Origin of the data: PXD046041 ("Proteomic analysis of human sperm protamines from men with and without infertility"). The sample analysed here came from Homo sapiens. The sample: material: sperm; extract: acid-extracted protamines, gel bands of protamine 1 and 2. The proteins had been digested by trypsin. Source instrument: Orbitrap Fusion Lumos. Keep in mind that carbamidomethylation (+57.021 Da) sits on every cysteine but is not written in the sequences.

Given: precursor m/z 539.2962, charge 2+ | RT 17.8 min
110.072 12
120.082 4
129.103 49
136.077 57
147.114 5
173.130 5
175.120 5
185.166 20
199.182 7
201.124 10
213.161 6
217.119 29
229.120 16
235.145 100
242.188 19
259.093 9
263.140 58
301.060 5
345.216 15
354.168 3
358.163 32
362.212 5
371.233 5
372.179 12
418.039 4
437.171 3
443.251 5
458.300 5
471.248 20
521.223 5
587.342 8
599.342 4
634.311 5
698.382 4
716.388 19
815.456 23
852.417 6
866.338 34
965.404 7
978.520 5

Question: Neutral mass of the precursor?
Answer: Take the m/z, subtract 1.00728, multiply what remains by 2, and you get 1076.578 Da.

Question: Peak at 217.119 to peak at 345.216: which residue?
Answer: The spacing comes out at 128.097. That corresponds to lysine (K), residue mass 128.095.

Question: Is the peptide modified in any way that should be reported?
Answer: None to report.

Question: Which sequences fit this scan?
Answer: VYVEELKPT (confidence 99%)

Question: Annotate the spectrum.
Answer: 235.145 a2, 263.140 b2, 136.077 Y immonium, 358.163 int. VEE, 217.119 y2, 815.456 y7, 471.248 int. VEEL, 716.388 y6, 242.188 int. LK, 229.120 int. VE, 345.216 y3, 372.179 int. EEL, 201.124 int. VE-CO, 259.093 int. EE, 587.342 y5, 978.520 y8, 458.300 y4, 362.212 b3, 371.233 int. ELK, 698.382 y6-H2O, 354.168 int. EEL-H2O

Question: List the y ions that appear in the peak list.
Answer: y2, y3, y4, y5, y6, y7 and y8.

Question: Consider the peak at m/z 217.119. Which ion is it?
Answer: Ion: y2. m/z: 217.119. Corresponds to the last 2 residues (PT), charge 1+.

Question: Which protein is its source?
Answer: Beta-lactoglobulin (LGB, P02754, Bos taurus), residues 57 to 65.

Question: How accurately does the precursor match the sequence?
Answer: Calculated m/z 539.2950 implies an error of +2.3 ppm.